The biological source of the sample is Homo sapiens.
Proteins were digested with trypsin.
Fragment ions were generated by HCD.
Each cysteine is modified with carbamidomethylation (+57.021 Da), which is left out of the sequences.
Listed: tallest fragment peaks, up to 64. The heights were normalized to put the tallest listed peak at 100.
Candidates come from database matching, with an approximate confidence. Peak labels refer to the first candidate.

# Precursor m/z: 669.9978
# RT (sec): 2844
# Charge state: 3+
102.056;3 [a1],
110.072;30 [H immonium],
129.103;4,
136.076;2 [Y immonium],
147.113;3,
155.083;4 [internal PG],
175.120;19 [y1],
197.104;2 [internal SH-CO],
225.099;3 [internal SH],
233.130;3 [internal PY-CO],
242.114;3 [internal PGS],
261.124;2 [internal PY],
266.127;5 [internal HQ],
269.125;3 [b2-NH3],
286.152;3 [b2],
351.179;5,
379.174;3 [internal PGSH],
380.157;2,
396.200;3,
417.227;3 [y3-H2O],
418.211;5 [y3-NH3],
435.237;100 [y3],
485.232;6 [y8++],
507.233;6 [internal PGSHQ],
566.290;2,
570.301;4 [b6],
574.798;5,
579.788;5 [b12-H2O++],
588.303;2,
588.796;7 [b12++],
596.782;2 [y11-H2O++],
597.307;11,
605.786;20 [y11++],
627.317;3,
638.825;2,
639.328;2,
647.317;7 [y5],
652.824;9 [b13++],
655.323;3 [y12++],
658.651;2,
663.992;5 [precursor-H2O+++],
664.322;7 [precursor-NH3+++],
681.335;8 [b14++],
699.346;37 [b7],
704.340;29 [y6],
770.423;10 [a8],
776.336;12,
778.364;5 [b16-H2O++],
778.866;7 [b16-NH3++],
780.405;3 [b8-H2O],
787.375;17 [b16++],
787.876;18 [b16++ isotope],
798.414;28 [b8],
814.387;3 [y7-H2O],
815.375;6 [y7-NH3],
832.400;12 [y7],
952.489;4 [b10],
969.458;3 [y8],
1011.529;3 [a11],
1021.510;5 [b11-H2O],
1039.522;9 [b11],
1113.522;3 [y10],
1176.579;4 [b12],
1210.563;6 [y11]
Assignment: ERGLGGEVPGSHQGPDPYR (prob. 99%)
Modifications: none
Formula: C85H130N28O29
Explained intensity: 89%
Source protein: Transmembrane protein 205 (TMEM205, Q6UW68)
Species: Homo sapiens
Neutral mass: 2006.972 Da
Residues whose order the peaks leave open: E1-R2, G3-G6, P15-D16, P17-Y18